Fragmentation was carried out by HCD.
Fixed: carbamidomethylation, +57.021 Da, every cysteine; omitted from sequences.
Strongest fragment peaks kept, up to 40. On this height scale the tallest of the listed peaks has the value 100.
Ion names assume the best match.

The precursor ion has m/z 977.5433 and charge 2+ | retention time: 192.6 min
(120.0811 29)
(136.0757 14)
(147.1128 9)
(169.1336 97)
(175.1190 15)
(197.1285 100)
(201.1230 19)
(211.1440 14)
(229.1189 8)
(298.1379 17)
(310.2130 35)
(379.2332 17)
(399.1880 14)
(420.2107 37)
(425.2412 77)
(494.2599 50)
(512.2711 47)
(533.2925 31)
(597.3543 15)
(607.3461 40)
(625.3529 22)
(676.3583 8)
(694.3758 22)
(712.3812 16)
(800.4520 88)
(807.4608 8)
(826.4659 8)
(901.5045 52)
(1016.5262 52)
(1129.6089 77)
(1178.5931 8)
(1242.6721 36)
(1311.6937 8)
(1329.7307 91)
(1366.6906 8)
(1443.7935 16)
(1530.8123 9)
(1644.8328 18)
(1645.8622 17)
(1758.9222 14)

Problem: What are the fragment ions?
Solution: y1 +K 147.1128, y4 +SGE 420.2107, y5 +L 533.2925, y8 +PGI 800.4520, y9 +T 901.5045, y10 +D 1016.5262, y11 +I 1129.6089, y13 +SI 1329.7307, b2 +PV 197.1285, b3 +L 310.2130, b4 +D 425.2412, b5 +S 512.2711, b6 +I 625.3529, b7 +S 712.3812, b5-18 494.2599, b6-18 607.3461, b7-18 694.3758, b8-18 807.4608, a2 169.1336, int(SI) 201.1230, int(LD) 229.1189

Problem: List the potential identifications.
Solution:
- PVLDSISIIDTPGILSGEK | 99%

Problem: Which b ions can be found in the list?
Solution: b2, b3, b4, b5, b6 and b7.

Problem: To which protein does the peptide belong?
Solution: EH domain-containing protein 1 (EHD1, Q9H4M9), residues 144 to 162.

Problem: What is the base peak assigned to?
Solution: The identity of the m/z 197.1285 peak is b2: the first 2 residues (PV), charge 1+.